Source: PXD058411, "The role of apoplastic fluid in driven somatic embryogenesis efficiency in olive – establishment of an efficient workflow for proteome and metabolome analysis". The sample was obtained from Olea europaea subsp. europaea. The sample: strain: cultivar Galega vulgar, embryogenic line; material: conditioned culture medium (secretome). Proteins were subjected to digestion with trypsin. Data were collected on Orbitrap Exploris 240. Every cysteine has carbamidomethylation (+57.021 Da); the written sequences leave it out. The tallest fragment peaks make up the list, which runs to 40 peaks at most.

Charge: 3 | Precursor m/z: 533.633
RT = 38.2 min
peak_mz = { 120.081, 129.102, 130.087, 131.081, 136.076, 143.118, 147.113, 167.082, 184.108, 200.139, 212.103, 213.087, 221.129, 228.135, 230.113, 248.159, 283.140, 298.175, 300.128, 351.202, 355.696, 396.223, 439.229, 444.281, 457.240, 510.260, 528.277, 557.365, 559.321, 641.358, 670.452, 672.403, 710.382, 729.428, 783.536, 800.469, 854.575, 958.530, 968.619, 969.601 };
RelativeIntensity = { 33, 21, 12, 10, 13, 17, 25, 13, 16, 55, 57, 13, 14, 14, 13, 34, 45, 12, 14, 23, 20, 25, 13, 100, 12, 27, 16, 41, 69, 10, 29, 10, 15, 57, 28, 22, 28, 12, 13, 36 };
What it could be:
1) NIQTAISAAGLGNQIK - 99%
Elemental formula: C68H119N21O23
Cleavages seen: 9 of 15
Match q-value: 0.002
Annotated peaks:
- 129.102: y1-H2O
- 130.087: y1-NH3
- 147.113: y1
- 200.139: a2
- 212.103: SAA-H2O internal
- 228.135: b2
- 230.113: SAA internal
- 300.128: GNQ internal
- 439.229: b4-H2O
- 457.240: b4
- 510.260: b5-H2O
- 528.277: b5
- 559.321: y5
- 641.358: b6
- 672.403: y6
- 710.382: b7-H2O
- 729.428: y7
- 800.469: y8
- 958.530: y10